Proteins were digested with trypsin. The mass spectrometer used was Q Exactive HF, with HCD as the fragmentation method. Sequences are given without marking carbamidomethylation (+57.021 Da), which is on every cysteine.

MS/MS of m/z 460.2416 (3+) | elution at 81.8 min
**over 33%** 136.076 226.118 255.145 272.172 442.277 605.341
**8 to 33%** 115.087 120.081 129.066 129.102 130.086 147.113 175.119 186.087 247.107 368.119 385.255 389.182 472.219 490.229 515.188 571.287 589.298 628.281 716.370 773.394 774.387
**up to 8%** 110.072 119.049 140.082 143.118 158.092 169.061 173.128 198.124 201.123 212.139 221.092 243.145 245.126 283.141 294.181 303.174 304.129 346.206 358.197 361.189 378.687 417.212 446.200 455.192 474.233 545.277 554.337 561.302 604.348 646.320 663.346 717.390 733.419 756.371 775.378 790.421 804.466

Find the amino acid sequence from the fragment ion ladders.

A precursor at m/z 460.2416 with charge 3+ means a neutral mass of 1377.703 Da.

The y series goes from the C-terminus, and its starting value is water plus a proton (19.018):
y1 175.119: +156.101 = R
y2 272.172: +97.053 = P
y3 385.255: +113.083 = L/I
y4 442.277: +57.022 = G
y5 605.341: +163.064 = Y
y7 790.421: +185.080 = a gap that may be A + N, or G + Q (this step gives no order)
MH+ - last y ion: 588.29 = an open gap

b ions read from the N-terminal end; the starting point is a proton (1.007):
b2 226.118: +225.111 = a gap that may be P + Q (this step gives no order)
b3 389.182: +163.064 = Y
b4 490.229: +101.047 = T
b5 589.298: +99.069 = V
b6 646.320: +57.022 = G

From b 646.320, y 605.341 and the neutral mass: 128.06 = Q

Sequence with mass gaps: <225.111>YTVGQYGLPR. Leu and Ile weigh the same, so both are written L.

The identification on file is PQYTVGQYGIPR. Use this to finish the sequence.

PQ accounts for the 225.111 gap (calc. 225.111).
Total: 1377.704 Da calculated, 1377.703 Da from the precursor.

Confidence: near certain
Peak labels: y1 175.119, y2 272.172, y3 385.255, y4 442.277, y5 605.341, y5 2+ 303.174, y7 790.421, b2 226.118, b3 389.182, b4 490.229, b5 589.298, b6 646.320, y1-NH3 158.092, y2-NH3 255.145, y6-NH3 716.370, y7-NH3 773.394, b4-H2O 472.219, b5-H2O 571.287, b7-H2O 756.371, a2 198.124, a3 361.189, a5 561.302, int. TV-CO 173.128, int. GQ 186.087, int. TV 201.123, int. YG 221.092, immonium Y 136.076